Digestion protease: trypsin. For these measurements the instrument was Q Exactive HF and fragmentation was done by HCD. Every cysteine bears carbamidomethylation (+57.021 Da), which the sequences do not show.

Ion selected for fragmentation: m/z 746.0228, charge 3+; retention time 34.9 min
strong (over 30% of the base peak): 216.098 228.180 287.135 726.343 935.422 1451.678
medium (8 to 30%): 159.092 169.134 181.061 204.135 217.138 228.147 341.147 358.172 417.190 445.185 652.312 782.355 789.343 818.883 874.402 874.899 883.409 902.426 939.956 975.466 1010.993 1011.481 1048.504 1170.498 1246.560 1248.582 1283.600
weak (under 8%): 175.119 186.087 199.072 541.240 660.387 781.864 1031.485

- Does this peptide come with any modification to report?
  Yes, this peptide has deamidation on N18.

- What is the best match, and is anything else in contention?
  SQAAIEGQPALCEVFCRN[Deamidated]GK - confident

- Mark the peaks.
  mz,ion
216.098,b(2)
726.343,y(12)++
1451.678,y(12)
287.135,b(3)
1010.993,y(18)++
358.172,b(4)
883.409,y(15)++
204.135,y(2)
1170.498,y(9)
818.883,y(14)++
782.355,y(6)
874.899,y(15)-NH3++
1283.600,y(10)
874.402,y(15)-H2O++
975.466,y(17)++
341.147,b(4)-NH3
781.864,y(13)-NH3++
186.087,int(GQ)
199.072,b(2)-NH3

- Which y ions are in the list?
  y2, y6, y9, y10, y12, y14, y15, y17 and y18.

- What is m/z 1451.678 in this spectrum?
  Ion: y(12). m/z: 1451.678. Corresponds to the last 12 residues (PALCEVFCRNGK), charge 1+.

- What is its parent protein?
  Glutathione hydrolase (F7DXY0), residues 253 to 272 (shared; other genes: 3).